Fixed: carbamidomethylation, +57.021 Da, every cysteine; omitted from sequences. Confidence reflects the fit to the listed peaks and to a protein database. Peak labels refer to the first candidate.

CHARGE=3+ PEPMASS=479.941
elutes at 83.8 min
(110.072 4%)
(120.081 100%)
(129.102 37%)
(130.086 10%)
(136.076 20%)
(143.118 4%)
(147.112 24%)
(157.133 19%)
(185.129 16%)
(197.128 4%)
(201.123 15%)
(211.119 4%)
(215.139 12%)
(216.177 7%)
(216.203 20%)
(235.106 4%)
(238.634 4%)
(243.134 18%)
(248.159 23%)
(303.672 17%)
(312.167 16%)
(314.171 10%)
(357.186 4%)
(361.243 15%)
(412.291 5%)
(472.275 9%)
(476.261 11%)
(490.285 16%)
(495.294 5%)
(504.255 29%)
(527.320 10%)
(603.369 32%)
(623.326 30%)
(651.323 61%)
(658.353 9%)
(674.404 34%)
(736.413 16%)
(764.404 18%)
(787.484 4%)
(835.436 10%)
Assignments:
* 147.11 = y_1 +K
* 248.16 = y_2 +T
* 361.24 = y_3 +L
* 490.29 = y_4 +E
* 603.37 = y_5 +L
* 674.40 = y_6 +A
* 787.48 = y_7 +L
* 357.19 = b_3 +ARE
* 504.26 = b_4 +F
* 651.32 = b_5 +F
* 764.40 = b_6 +L
* 835.44 = b_7 +A
* 129.10 = y_1-H2O
* 130.09 = y_1-NH3
* 472.28 = y_4-H2O
* 211.12 = b_2-NH3
* 476.26 = a_4
* 623.33 = a_5
* 736.41 = a_6
* 157.13 = int. LA-CO
* 185.13 = int. LA
* 197.13 = int. LT-H2O
* 215.14 = int. LT
* 243.13 = int. LE
* 314.17 = int. ALE
* 120.08 = Imm-F
Ranked matches: {"AREFFLALELTK": "high"}
PTMs: none | Chemical formula: C68H108N16O18 | Intensity explained: 81% | Backbone bonds with an ion: 9 of 11 | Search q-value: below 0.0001 | Protein's organism: Streptococcus mutans

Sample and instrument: Organism(s): Streptococcus mutans serotype C. Sample conditions: material: cytoplasmic membrane; medium: Terleckyj defined medium; genotype: wild type. Enzyme used for proteolysis: trypsin. Run on Q Exactive HF.